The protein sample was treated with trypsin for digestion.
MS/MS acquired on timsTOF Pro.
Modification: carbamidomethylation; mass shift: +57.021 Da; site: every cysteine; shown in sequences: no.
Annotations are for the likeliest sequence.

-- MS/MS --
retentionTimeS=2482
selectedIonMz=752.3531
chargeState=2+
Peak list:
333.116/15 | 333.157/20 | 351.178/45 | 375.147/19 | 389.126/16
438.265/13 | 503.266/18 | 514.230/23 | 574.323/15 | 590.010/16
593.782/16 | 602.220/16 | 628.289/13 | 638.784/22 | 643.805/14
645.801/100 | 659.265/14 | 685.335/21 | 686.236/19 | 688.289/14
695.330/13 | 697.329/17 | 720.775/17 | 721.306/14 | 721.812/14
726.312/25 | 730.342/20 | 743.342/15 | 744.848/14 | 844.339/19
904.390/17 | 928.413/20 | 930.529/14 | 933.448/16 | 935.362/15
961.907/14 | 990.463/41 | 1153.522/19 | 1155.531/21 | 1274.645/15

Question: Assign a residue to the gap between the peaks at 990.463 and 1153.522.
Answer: The step is 163.059; tyrosine (Y) has residue mass 163.063 and matches it.

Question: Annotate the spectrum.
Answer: y8 = 933.448, y9 = 990.463, y10 = 1153.522, y11^2+ = 645.801, y12^2+ = 695.330, b3 = 351.178, b4 = 514.230, b6 = 628.289, parent-H2O^2+ = 743.342

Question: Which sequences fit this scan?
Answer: NVHYGGVQNLCSR
Est. probability: 99%

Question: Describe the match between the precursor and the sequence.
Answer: Calculation gives m/z 752.3597, hence an error of -8.8 ppm.

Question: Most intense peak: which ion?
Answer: m/z 645.801 is due to y11^2+, that is, the last 11 residues (HYGGVQNLCSR), charge 2+.

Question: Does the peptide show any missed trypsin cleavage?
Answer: None present.

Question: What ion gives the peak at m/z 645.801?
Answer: m/z 645.801: y11^2+, the last 11 residues (HYGGVQNLCSR), charge 2+.